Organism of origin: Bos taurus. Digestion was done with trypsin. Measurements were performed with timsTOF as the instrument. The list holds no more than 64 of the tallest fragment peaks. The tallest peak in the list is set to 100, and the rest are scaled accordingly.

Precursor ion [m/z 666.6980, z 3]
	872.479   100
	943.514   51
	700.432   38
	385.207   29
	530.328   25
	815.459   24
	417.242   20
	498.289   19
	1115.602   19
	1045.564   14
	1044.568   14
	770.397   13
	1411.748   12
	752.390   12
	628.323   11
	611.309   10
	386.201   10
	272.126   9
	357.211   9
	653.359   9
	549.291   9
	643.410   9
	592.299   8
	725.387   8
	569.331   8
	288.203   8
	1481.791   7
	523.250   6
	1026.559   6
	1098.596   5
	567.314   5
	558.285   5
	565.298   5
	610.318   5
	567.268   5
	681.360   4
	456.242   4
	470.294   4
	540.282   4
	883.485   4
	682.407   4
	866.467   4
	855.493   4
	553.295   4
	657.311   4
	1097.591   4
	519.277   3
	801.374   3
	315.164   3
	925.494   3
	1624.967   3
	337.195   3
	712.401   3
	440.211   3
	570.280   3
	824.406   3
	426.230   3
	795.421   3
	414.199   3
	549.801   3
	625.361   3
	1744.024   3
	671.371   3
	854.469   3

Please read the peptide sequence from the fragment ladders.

The precursor's neutral mass is 1997.072 Da, given m/z 666.6980 and charge 3+.

For the y series, read from the C-terminus and start from water plus a proton (19.018):
y2 288.203: +269.185 = perhaps L/I + R (order unknown)
y3 417.242: +129.039 = E
y4 530.328: +113.086 = L/I
y5 643.410: +113.082 = L/I
y6 700.432: +57.022 = G
y7 815.459: +115.027 = D
y8 872.479: +57.020 = G
y9 943.514: +71.035 = A
y10 1044.568: +101.054 = T
y11 1115.602: +71.034 = A
Beyond the last y ion, up to the whole peptide (MH+): 882.48 = residues left unassigned

b ions, from the N-terminus, starting at a proton (1.007):
b 272.126: +271.119 = perhaps D + R (order unknown)
b 385.207: +113.081 = L/I
b 498.289: +113.082 = L/I
b 569.331: +71.042 = A
b 770.397: +201.066 = perhaps N + S (order unknown)
b 883.485: +113.088 = L/I

Combined: [271.119]LLA[201.066]LATAGDGLLE[269.185]. These steps give only the mass of each gap. Leu and Ile weigh the same, so both are written L.

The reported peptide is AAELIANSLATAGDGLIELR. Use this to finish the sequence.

AAE accounts for the 271.119 gap (calc. 271.117).
NS accounts for the 201.066 gap (calc. 201.075).
LR accounts for the 269.185 gap (calc. 269.185).
Its calculated mass is 1997.079 Da, and the precursor gives 1997.072.

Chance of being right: 0.99
Identified fragments: 288.203 is y2 | 417.242 is y3 | 530.328 is y4 | 643.410 is y5 | 700.432 is y6 | 815.459 is y7 | 872.479 is y8 | 943.514 is y9 | 1044.568 is y10 | 1115.602 is y11 | 272.126 is b3 | 385.207 is b4 | 498.289 is b5 | 569.331 is b6 | 770.397 is b8 | 883.485 is b9 | 854.469 is y8-H2O | 925.494 is y9-H2O | 1026.559 is y10-H2O | 1097.591 is y11-H2O | 549.291 is y11-H2O++ | 1411.748 is y14-H2O | 752.390 is b8-H2O | 866.467 is b9-NH3 | 357.211 is a4 | 470.294 is a5 | 855.493 is a9 | 315.164 is int. NSL | 386.201 is int. IANS | 1045.564 is y10 M+1